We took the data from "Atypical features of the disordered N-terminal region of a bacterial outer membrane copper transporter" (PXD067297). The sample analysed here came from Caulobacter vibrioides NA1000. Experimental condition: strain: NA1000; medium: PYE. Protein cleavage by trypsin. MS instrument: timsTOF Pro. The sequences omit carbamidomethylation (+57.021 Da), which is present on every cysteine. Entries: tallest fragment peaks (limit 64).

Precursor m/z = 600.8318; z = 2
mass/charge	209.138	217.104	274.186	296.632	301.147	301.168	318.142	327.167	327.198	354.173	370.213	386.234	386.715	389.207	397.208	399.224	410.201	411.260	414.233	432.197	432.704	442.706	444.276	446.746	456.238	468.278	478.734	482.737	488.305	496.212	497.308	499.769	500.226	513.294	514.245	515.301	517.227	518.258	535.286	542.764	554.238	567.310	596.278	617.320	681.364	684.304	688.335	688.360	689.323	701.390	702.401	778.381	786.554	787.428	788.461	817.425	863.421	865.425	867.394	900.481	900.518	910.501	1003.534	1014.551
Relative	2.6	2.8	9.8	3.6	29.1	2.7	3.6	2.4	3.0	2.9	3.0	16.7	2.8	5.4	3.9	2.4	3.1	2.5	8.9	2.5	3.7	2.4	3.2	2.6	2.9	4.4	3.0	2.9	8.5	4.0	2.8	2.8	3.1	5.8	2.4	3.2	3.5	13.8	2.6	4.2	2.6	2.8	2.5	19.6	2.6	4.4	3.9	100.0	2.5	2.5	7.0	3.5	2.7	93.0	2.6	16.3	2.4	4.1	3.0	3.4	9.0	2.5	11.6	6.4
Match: SVNIVAVEDVR, 0.99
PTMs: none; Molecular formula: C51H89N15O18; Calculated mass: 1199.6510 Da; Precursor mass error: -1.6 ppm; Share of listed intensity explained: 65%; From protein: CRP-family transcription regulator (CCNA_01478, A0A0H3C6P7); Order taken from the database: S1-V2, V10-R11
What each peak is: 688.360 y6; 787.428 y7; 301.147 b3; 617.320 y5; 386.234 a4; 518.258 y4; 274.186 y2; 900.518 y8; 414.233 b4; 1014.551 y9; 513.294 b5; 389.207 y3; 397.208 b4-NH3; 327.198 internal-VNI; 567.310 b6-NH3; 399.224 internal-VAVE